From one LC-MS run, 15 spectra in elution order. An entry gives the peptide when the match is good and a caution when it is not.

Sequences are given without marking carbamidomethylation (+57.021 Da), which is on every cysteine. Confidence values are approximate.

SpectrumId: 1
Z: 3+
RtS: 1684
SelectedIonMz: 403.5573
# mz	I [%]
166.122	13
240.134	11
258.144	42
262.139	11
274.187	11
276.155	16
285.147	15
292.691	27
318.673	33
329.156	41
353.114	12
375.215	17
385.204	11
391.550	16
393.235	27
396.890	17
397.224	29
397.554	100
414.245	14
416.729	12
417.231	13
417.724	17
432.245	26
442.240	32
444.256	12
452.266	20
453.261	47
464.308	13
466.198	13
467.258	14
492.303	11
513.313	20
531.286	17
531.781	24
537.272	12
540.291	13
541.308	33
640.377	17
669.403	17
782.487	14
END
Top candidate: not identified

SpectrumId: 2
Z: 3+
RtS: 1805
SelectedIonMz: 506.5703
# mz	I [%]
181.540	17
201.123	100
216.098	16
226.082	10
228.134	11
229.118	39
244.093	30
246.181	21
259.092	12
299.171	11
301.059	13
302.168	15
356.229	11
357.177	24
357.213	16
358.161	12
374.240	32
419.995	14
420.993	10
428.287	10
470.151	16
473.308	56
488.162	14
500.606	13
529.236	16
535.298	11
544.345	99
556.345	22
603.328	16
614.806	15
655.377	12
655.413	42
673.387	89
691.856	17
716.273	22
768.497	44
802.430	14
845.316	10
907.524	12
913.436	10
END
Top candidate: DIQ[Deamidated]ENDEEAVQVK (confidence 50%) / DIQEN[Deamidated]DEEAVQVK (confidence 45%)
Fragment annotation (best match): 246.18 -> y2 +VK, 374.24 -> y3 +Q, 473.31 -> y4 +V, 544.35 -> y5 +A, 673.39 -> y6 +E, 802.43 -> y7 +E, 229.12 -> b2 +DI, 358.16 -> b3 +Q[Deamidated], 716.27 -> b6 +END, 845.32 -> b7 +E, 356.23 -> y3-H2O, 357.21 -> y3-NH3, 655.38 -> y6-H2O, 201.12 -> a2, 216.10 -> internal EN-CO, 226.08 -> internal EN-H2O, 228.13 -> internal VQ, 244.09 -> internal EN, 259.09 -> internal Q[Deamidated]E, 299.17 -> internal AVQ, 488.16 -> internal Q[Deamidated]END

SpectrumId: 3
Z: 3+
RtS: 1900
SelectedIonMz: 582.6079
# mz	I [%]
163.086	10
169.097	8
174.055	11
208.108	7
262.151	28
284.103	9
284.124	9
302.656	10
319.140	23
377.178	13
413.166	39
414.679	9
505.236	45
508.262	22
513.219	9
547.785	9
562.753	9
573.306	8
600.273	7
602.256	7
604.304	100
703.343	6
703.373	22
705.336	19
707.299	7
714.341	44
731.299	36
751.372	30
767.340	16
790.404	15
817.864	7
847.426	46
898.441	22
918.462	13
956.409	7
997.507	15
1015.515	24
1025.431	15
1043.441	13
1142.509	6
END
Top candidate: W[Trp->Kynurenin]QPGEEPAGSVVQDSR (confidence 90%)
Explained intensity: 78%; Bonds covered: 11 of 15; Residues whose order the peaks leave open: W1-Q2, P3-E5, S15-R16
Fragment annotation: 262.15 -> y2 +SR, 377.18 -> y3 +D, 505.24 -> y4 +Q, 604.30 -> y5 +V, 302.66 -> y5++, 703.37 -> y6 +V, 790.40 -> y7 +S, 847.43 -> y8 +G, 918.46 -> y9 +A, 1015.52 -> y10 +P, 508.26 -> y10++, 714.34 -> y14++, 319.14 -> b2 +W[Trp->Kynurenin]Q, 602.26 -> b5 +PGE, 731.30 -> b6 +E, 956.41 -> b9 +PAG, 1043.44 -> b10 +S, 1142.51 -> b11 +V, 997.51 -> y10-H2O, 705.34 -> y14-H2O++, 1025.43 -> b10-H2O, 163.09 -> a1, 169.10 -> internal PA, 284.12 -> internal PGE, 413.17 -> internal PGEE

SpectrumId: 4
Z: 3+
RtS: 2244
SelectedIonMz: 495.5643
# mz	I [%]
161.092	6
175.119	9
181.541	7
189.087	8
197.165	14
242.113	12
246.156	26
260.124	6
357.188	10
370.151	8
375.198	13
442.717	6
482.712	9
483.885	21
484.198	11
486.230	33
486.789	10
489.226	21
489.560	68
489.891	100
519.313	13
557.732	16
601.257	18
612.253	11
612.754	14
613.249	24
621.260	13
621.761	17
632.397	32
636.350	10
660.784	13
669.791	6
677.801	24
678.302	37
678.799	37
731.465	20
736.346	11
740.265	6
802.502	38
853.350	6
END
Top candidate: KIEFPMPNEEAR and an aluminium ion in place of three protons (+23.958 Da), position not fixed by the fragments (confidence 90%)
Fragment annotation: 175.12 -> y1 +R, 246.16 -> y2 +A, 375.20 -> y3 +E, 370.15 -> y6++ +PNE[Cation:Al], 484.20 -> y8++ +PM, 557.73 -> y9++ +F, 678.80 -> y11++ +IE, 357.19 -> y3-H2O, 613.25 -> y10-H2O++, 669.79 -> y11-H2O++, 489.56 -> p-H2O+++, 489.89 -> p-NH3+++

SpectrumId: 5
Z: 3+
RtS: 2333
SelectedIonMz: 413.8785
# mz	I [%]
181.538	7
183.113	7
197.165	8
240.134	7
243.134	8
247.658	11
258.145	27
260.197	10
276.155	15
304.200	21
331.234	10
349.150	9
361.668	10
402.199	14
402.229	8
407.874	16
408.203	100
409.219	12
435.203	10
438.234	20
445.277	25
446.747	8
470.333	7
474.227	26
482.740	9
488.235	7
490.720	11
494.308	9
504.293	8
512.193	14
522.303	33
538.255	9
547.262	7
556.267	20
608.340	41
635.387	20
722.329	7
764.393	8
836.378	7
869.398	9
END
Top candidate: KIEFPLPDEK and an aluminium ion in place of three protons (+23.958 Da), position not fixed by the fragments (confidence 90%)
Fragment annotation: 276.16 -> y2 +EK, 512.19 -> y4 +PD[Cation:Al], 722.33 -> y6 +PL, 361.67 -> y6++, 869.40 -> y7 +F, 435.20 -> y7++, 556.27 -> y9++ +IE, 482.74 -> b8++, 547.26 -> b9++ +E, 258.15 -> y2-H2O, 490.72 -> y8-H2O++, 474.23 -> b8-NH3++, 538.26 -> b9-H2O++, 407.87 -> p-H2O+++, 408.20 -> p-NH3+++, 243.13 -> internal IE

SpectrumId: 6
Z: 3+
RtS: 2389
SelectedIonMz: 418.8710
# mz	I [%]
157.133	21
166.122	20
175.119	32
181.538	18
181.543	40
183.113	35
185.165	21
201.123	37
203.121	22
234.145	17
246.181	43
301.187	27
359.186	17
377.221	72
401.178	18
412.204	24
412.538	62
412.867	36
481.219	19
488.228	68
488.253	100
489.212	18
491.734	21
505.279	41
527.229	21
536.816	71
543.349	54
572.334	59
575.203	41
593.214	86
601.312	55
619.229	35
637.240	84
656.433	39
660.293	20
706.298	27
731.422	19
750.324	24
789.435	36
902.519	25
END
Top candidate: EVTPEGLQMVK + an aluminium ion in place of three protons (+23.958 Da) (site open) (confidence 40%)
Fragment annotation: 246.18 -> y2 +VK, 377.22 -> y3 +M, 505.28 -> y4 +Q, 637.24 -> b6, 750.32 -> b7 +L, 488.25 -> y4-NH3, 619.23 -> b6-H2O, 201.12 -> a2, 412.87 -> p-H2O+++

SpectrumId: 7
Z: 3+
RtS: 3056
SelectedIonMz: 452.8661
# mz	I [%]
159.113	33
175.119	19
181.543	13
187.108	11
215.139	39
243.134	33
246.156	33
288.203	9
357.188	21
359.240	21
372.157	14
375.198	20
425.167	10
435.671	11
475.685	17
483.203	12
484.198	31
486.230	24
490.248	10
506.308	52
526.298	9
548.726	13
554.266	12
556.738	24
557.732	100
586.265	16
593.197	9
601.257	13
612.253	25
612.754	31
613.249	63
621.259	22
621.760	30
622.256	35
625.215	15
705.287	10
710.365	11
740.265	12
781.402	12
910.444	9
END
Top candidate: IEFPMPNEEAR and an aluminium ion in place of three protons (+23.958 Da), position not fixed by the fragments (confidence 90%)
Fragment annotation: 175.12 -> y1 +R, 246.16 -> y2 +A, 375.20 -> y3 +E, 435.67 -> y7++, 484.20 -> y8++ +P, 557.73 -> y9++ +F, 372.16 -> y9+++, 622.26 -> y10++ +E, 243.13 -> b2 +IE, 357.19 -> y3-H2O, 625.22 -> y5-NH3, 475.69 -> y8-NH3++, 548.73 -> y9-H2O++, 613.25 -> y10-H2O++, 215.14 -> a2, 593.20 -> internal PMPNE[Cation:Al]

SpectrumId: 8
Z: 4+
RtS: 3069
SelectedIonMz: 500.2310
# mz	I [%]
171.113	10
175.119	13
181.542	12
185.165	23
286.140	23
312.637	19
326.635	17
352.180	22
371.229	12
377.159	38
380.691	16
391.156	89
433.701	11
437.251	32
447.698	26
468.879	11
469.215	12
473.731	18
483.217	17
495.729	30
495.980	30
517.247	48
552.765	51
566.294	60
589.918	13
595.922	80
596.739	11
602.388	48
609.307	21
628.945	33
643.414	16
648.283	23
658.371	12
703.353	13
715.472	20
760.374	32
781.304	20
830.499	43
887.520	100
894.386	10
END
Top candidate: LVGSQEELASWGHEYVR with a calcium ion in place of two protons (+37.947 Da); the site is not settled (confidence 90%)
Fragment annotation: 175.12 -> y1 +R, 437.25 -> y3 +YV, 566.29 -> y4 +E, 703.35 -> y5 +H, 352.18 -> y5++, 760.37 -> y6 +G, 380.69 -> y6++, 473.73 -> y7++ +W, 517.25 -> y8++ +S, 552.77 -> y9++ +A, 609.31 -> y10++ +L, 595.92 -> y15+++, 628.95 -> y16+++ +V, 781.30 -> b7, 894.39 -> b8 +L, 185.17 -> a2, 495.73 -> p-H2O++++, 495.98 -> p-NH3++++

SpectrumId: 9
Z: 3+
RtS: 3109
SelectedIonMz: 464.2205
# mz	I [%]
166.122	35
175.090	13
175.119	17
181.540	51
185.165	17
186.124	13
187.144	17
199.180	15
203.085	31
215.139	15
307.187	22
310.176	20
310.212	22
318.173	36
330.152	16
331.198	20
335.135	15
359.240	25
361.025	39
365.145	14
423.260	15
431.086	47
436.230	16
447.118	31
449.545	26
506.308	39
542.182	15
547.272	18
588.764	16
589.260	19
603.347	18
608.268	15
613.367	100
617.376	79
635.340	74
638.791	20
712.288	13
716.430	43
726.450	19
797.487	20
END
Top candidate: ITSGPFEPDLYK + an aluminium ion in place of three protons (+23.958 Da) (site open) (confidence 40%)
Fragment annotation: 310.18 -> y2 +YK, 423.26 -> y3 +L, 635.34 -> y5 +PD, 318.17 -> y5++, 588.76 -> y10++, 215.14 -> b2 +IT, 187.14 -> a2

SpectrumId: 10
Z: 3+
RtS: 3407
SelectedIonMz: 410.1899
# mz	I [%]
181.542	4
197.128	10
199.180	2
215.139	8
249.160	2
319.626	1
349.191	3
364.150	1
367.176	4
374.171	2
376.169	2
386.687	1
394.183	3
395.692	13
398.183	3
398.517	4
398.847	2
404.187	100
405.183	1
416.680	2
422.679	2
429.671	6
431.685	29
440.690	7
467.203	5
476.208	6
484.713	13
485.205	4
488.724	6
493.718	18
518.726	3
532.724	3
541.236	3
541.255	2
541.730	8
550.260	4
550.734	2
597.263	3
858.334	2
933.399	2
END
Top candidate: unknown

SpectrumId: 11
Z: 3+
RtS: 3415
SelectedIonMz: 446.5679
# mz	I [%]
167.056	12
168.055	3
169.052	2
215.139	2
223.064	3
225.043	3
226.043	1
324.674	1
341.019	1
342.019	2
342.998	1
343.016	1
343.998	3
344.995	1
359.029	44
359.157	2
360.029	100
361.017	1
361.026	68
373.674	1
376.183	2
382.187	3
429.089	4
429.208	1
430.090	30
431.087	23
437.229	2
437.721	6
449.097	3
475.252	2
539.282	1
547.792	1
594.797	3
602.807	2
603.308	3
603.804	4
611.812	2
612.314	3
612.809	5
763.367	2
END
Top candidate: IEELQLIVNDK, carrying an aluminium ion in place of three protons (+23.958 Da) at an undetermined site (confidence 40%)
Fragment annotation: 376.18 -> y3 +NDK, 475.25 -> y4 +V, 612.81 -> y10++, 359.16 -> y3-NH3, 539.28 -> y9-H2O++, 603.80 -> y10-H2O++, 215.14 -> a2

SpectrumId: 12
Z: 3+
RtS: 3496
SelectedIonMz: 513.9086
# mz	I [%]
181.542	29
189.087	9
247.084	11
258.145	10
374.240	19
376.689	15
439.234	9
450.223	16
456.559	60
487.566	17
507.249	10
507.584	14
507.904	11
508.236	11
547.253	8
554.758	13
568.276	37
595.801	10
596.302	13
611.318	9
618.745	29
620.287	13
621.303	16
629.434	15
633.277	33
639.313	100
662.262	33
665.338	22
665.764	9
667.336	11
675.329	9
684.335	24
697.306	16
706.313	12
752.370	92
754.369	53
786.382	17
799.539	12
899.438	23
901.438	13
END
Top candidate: GDGPVQGIINFEQK with a calcium ion in place of two protons (+37.947 Da); the site is not settled (confidence 40%)
Fragment annotation: 684.34 -> y12++, 456.56 -> y12+++, 258.15 -> y2-NH3, 675.33 -> y12-H2O++, 507.90 -> p-H2O+++, 508.24 -> p-NH3+++

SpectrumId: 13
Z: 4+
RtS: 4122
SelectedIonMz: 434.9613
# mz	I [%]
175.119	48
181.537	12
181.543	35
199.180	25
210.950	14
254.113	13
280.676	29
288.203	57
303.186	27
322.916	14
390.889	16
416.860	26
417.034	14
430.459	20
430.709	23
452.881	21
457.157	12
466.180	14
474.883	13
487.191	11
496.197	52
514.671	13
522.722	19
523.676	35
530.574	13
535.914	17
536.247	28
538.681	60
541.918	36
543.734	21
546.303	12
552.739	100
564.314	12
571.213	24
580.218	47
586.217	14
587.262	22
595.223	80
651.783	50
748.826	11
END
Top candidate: IKDYLLMEEEFIR and a calcium ion in place of two protons (+37.947 Da), position not fixed by the fragments (confidence 90%)
Fragment annotation: 175.12 -> y1 +R, 288.20 -> y2 +I, 564.31 -> y4 +EF, 496.20 -> y7++ +MEE[Cation:Ca], 552.74 -> y8++ +L, 541.92 -> y12+++, 587.26 -> b9++, 651.78 -> b10++ +E, 546.30 -> y4-H2O, 487.19 -> y7-H2O++, 543.73 -> y8-H2O++, 430.46 -> p-H2O++++, 430.71 -> p-NH3++++

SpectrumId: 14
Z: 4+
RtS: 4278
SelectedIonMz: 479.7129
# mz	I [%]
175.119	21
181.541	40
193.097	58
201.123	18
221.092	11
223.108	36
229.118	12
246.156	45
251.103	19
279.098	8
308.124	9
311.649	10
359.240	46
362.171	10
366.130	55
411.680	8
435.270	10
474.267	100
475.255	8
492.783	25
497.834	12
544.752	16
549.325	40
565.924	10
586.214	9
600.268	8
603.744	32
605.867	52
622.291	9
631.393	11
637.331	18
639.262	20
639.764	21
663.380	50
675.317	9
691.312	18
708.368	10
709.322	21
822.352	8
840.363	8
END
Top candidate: GYSYDLEVEQAYDLAR with an aluminium ion in place of three protons (+23.958 Da); the site is not settled (confidence 90%)
Fragment annotation: 175.12 -> y1 +R, 246.16 -> y2 +A, 359.24 -> y3 +L, 474.27 -> y4 +D, 637.33 -> y5 +Y, 708.37 -> y6 +A, 544.75 -> y9++ +VE[Cation:Al]Q, 221.09 -> b2 +GY, 308.12 -> b3 +S, 586.21 -> b5 +YD, 600.27 -> y10-H2O++, 193.10 -> a2, 366.13 -> internal SYD

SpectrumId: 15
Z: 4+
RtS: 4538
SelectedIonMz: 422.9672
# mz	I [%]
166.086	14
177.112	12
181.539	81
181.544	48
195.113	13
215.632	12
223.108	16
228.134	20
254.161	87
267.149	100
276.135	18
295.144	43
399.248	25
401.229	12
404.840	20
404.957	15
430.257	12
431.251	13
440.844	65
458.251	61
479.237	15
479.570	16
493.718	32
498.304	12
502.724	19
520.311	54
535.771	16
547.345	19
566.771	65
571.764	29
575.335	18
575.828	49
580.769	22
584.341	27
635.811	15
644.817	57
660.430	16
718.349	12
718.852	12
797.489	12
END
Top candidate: no peptide assigned

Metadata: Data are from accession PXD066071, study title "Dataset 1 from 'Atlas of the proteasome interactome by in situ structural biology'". The analysed material came from Homo sapiens. Recorded for this sample: treatment: in situ SDA crosslinking with UV; fraction: SEC fraction 10. The proteins were cleaved with trypsin. Spectra were acquired on Orbitrap Eclipse.